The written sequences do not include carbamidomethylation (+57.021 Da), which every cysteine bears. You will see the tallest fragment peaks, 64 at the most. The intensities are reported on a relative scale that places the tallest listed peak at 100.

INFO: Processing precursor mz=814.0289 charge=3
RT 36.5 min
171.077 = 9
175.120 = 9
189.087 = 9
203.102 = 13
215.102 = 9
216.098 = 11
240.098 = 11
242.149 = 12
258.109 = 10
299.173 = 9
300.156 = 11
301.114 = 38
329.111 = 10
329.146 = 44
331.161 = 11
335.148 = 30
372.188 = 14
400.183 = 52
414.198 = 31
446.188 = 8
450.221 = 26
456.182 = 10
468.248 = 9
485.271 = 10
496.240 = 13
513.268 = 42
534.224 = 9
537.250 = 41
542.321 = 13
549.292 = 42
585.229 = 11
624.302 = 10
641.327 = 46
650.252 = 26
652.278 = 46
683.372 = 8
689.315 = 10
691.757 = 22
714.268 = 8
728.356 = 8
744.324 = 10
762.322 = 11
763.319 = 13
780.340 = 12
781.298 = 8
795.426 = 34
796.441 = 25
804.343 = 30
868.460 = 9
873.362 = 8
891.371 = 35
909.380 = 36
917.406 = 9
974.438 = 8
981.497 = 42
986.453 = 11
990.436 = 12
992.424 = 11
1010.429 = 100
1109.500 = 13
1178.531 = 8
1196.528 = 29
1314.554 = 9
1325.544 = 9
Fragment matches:
mz,ion
450.22,y4
537.25,y5
652.28,y6
780.34,y7
909.38,y8
1010.43,y9
1109.50,y10
1196.53,y11
215.10,b2
329.15,b3
400.18,b4
513.27,b5
641.33,b6
728.36,b7
986.45,b10
189.09,y2-H2O
762.32,y7-H2O
763.32,y7-NH3
891.37,y8-H2O
446.19,y8-H2O++
992.42,y9-H2O
1178.53,y11-H2O
496.24,b5-NH3
624.30,b6-NH3
372.19,a4
485.27,a5
216.10,QS internal
240.10,QE-H2O internal
242.15,LQ internal
258.11,QE internal
299.17,NAL internal
301.11,DNA internal
331.16,DSK internal
414.20,DNAL internal
Interpretation: VDNALQSGNSQESVTEQDSKDST picked at isotope +1
Estimated confidence: highly likely, 90%
Formula: C95H155N29O46
Calculated monoisotopic mass: 2438.0681 Da
Bonds covered: 15 of 22
Order taken from the database: V1-D2, G8-S10, Q11-E12, K20-T23

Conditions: The sample was obtained from Homo sapiens. Experimental condition: material: lung tissue; clinical group: lung adenocarcinoma tumor; method: nanoLC-MS/MS, Q Exactive Plus, data-dependent, label-free. For these spectra the fragmentation method was HCD.